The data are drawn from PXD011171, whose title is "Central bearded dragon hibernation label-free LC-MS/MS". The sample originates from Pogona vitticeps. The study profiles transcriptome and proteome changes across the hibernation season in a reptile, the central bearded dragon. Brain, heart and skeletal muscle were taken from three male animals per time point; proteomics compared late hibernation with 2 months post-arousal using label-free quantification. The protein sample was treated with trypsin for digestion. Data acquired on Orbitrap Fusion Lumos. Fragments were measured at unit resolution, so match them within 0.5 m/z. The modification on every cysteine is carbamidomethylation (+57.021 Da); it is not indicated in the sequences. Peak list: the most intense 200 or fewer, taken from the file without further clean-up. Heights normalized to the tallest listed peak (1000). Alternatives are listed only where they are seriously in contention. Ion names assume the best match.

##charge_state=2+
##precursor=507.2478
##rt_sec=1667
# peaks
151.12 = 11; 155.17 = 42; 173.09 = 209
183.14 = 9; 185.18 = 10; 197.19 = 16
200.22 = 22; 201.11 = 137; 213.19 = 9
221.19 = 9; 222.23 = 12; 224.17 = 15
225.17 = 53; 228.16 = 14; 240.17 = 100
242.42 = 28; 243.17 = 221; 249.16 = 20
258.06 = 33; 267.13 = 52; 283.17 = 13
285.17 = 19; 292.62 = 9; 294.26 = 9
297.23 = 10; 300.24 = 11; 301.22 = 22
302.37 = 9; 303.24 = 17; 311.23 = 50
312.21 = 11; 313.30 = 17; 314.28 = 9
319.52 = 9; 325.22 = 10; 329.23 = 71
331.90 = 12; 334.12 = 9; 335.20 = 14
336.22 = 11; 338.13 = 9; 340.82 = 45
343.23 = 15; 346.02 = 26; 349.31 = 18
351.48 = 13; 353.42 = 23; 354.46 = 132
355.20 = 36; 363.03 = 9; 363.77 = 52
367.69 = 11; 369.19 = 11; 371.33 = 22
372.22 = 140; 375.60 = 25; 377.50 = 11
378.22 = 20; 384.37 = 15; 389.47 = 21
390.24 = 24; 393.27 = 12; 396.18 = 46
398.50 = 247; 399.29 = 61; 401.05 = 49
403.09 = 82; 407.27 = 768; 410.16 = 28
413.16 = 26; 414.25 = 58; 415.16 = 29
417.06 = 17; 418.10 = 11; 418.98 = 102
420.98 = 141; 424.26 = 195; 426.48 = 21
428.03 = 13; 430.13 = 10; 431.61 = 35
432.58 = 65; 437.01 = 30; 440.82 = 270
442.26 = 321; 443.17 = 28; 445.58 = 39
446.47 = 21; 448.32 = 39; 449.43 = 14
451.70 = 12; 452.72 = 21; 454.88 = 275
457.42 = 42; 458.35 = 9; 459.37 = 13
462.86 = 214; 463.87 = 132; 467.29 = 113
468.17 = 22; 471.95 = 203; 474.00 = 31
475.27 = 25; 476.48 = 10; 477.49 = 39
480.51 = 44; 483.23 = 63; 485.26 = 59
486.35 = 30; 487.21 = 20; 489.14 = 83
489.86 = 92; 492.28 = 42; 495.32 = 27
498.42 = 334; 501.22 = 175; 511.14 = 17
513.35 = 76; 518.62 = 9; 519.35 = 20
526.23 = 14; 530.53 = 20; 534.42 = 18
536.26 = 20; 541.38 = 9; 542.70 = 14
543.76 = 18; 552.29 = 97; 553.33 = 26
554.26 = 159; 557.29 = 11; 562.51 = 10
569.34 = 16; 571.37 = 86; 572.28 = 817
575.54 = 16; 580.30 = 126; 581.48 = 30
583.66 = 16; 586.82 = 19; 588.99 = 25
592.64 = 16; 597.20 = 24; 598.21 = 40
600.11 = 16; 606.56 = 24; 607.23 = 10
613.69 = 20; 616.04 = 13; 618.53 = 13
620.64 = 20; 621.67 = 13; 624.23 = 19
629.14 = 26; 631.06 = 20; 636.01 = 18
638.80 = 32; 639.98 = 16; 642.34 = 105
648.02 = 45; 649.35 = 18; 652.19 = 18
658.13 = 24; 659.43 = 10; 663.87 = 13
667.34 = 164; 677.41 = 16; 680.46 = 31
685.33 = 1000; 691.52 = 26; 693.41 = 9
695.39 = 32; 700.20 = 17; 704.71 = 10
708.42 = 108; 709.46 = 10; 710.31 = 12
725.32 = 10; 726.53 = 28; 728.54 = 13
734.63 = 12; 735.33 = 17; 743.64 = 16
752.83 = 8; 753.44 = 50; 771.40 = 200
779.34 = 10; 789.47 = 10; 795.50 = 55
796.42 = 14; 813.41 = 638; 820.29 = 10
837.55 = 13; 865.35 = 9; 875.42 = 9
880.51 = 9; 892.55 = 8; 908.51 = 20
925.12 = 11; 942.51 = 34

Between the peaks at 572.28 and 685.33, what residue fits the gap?
Here the gap is 113.05, a match for leucine or isoleucine (L/I) with its residue mass of 113.08.

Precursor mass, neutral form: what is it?
Neutral mass = 2 × (m/z − 1.00728) = 1012.481 Da.

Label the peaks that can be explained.
243.17 (y2); 372.22 (y3); 501.22 (y4); 572.28 (y5); 685.33 (y6); 813.41 (y7); 407.27 (y7^2+); 942.51 (y8); 471.95 (y8^2+); 201.11 (b2); 329.23 (b3); 442.26 (b4); 513.35 (b5); 642.34 (b6); 771.40 (b7); 454.88 (b8^2+); 483.23 (y4-H2O); 554.26 (y5-H2O); 667.34 (y6-H2O); 795.50 (y7-H2O); 462.86 (y8-H2O^2+); 311.23 (b3-H2O); 424.26 (b4-H2O); 495.32 (b5-H2O); 753.44 (b7-H2O); 173.09 (a2); 301.22 (a3); 498.42 (precursor-H2O^2+); 443.17 (b4 13C); 796.42 (y7-H2O 13C)

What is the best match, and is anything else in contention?
AEKLAEEHS (almost certain)

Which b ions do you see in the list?
b2, b3, b4, b5, b6, b7 and b8.

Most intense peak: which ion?
m/z 685.33 represents y6, namely the last 6 residues (LAEEHS), charge 1+.